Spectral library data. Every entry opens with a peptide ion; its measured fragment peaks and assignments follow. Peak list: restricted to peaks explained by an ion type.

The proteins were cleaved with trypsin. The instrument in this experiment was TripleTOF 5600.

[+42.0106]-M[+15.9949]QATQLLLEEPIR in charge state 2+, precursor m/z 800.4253
1410.806(201) y12;
1282.724(218) y11;
1215.599(142) b10;
1211.692(890) y10;
1110.657(411) y9;
1086.544(144) b9;
982.590(605) y8;
957.516(346) b8;
869.510(700) y7;
844.418(449) b7;
756.425(999) y6;
731.344(887) b6;
705.896(171) y12++;
643.341(758) y5;
618.265(89) b5;
600.238(157) b5-H2O;
514.298(798) y4;
496.283(120) y4-H2O;
490.201(320) b4;
389.147(322) b3;
385.256(443) y3;
368.234(209) y3-NH3;
318.112(276) b2;
175.118(127) y1
Estimated probability: 99%

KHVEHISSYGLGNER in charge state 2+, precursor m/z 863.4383
1725.867(999) p;
1597.775(39) y14;
1460.710(50) y13;
1361.645(68) y12;
1232.594(45) y11;
1095.544(43) y10;
982.463(81) y9;
808.403(13) y7;
744.417(27) b6;
645.333(19) y6;
631.331(18) b5;
494.273(27) b4;
366.179(11) internal-HVE;
365.228(18) b3;
266.161(14) b2
Estimated probability: 99%

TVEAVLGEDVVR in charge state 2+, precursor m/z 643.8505
1086.590(247) y10;
957.542(288) y9;
886.507(126) y8;
787.433(744) y7;
674.351(999) y6;
617.327(123) y5;
482.260(123) b5-H2O;
383.190(292) b4-H2O;
373.259(123) y3;
330.164(123) b3;
300.160(164) internal-VEA;
173.126(206) a2
Estimated probability: 99%

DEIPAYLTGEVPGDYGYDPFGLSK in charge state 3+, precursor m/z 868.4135
2603.222(173) p;
2246.060(144) y21;
2077.998(23) y19;
1914.909(51) y18;
1700.750(41) y16;
1514.703(65) y14;
1415.649(999) y13;
1397.656(35) y13-H2O;
1318.606(46) y12;
1188.579(205) b11;
1170.569(36) b11-H2O;
1146.537(78) y10;
1089.524(112) b10;
983.484(188) y9;
926.469(60) y8;
903.441(107) b8;
901.424(43) y17++;
802.397(97) b7;
763.400(138) y7;
689.307(131) b6;
648.372(291) y6;
546.295(37) internal-PAYLT;
526.251(31) b5;
490.194(27) internal-PGDYG;
445.247(40) internal-IPAY;
404.247(51) y4;
358.164(119) b3;
347.231(23) y3;
332.161(75) internal-PAY;
302.148(18) internal-PFG;
288.116(18) internal-TGE;
270.108(158) internal-PGD;
245.077(210) b2;
234.148(85) y2;
217.083(66) a2
Estimated probability: 99%